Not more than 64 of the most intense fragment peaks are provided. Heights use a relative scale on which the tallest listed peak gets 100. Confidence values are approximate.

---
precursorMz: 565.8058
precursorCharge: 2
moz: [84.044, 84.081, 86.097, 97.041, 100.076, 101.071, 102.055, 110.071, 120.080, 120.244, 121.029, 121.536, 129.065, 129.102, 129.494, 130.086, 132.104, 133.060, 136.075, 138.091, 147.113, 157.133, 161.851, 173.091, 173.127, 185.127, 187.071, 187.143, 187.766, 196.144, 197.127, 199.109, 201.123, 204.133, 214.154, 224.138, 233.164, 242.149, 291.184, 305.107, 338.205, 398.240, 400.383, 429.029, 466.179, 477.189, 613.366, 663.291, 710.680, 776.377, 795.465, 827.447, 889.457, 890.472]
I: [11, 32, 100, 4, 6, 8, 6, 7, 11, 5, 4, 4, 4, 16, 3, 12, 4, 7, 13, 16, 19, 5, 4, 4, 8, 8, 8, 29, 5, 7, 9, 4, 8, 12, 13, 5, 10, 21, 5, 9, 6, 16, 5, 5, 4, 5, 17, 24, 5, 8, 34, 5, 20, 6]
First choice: QILLSNEEGK [99%]
Calculated monoisotopic mass: 1129.5979 Da
Error: -0.8 ppm
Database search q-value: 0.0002
Protein match: Carboxypeptidase-like regulatory domain-containing protein (SAMN05444388_105209, A0A1M5P2J0)
Location: 48-57
Organism: Flavobacterium johnsoniae
Neutral mass: 1129.597 Da
Order not fixed by the main ion series: Q1-I2, S5-E8
Assignments: 147.113 (y1); 204.133 (y2); 663.291 (y6); 776.377 (y7); 889.457 (y8); 242.149 (b2); 129.102 (y1-H2O); 130.086 (y1-NH3); 224.138 (b2-H2O); 338.205 (b3-NH3); 101.071 (a1); 214.154 (a2); 84.044 (imm. E-H2O); 84.081 (imm. K-NH3); 86.097 (imm. L/I); 102.055 (imm. E)

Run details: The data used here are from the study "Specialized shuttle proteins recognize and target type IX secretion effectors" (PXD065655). In terms of species, the sample is from Flavobacterium johnsoniae. Recorded for this sample: strain: CJ1827 (streptomycin-resistant derivative of ATCC 17061); material: cell lysate; medium: Casitone Yeast Extract (CYE); extract: anti-GFP co-immunoprecipitation after DSSO cross-linking. Cleaved with trypsin. Instrument of acquisition: Q Exactive Plus. The peak lists were processed by MaxQuant, which moves fragments of known charge to their 1+ m/z.